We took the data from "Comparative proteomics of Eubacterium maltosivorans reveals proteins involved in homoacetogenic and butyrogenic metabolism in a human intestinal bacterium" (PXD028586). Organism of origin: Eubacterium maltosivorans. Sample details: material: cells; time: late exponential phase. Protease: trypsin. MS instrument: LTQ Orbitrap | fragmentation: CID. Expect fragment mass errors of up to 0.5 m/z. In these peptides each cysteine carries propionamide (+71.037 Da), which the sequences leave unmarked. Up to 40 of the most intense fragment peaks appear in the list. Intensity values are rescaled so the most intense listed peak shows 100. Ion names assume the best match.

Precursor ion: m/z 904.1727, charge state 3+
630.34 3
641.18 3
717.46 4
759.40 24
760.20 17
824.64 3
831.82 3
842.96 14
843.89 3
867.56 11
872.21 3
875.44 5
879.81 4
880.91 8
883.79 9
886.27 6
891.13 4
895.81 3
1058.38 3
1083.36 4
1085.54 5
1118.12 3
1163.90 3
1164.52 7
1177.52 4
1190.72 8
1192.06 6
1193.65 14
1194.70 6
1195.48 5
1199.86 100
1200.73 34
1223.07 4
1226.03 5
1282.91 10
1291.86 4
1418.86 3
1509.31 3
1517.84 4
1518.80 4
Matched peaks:
- 630.34: y5
- 759.40: y13++
- 842.96: y23+++
- 880.91: y24+++
- 1190.72: y22-H2O++
- 1193.65: b12
- 1194.70: b12 isotope
- 1199.86: y22++
- 1282.91: b24++
- 1418.86: b14
- 1517.84: y13
- 1518.80: y13 isotope
Best candidate: ALKPAGTVVQLDPQESADFLLEKLK (90%)
Molecular formula: C123H204N30O38
Mass error: +0.4 ppm
Matched intensity: 54%
Cleavages seen: 7 of 24
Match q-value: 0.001
Source protein: Electron transfer flavoprotein small subunit (CPZ25_015215, A0A4P9CAI9)
Protein's organism: Eubacterium maltosivorans
Observed mass: 2709.496 Da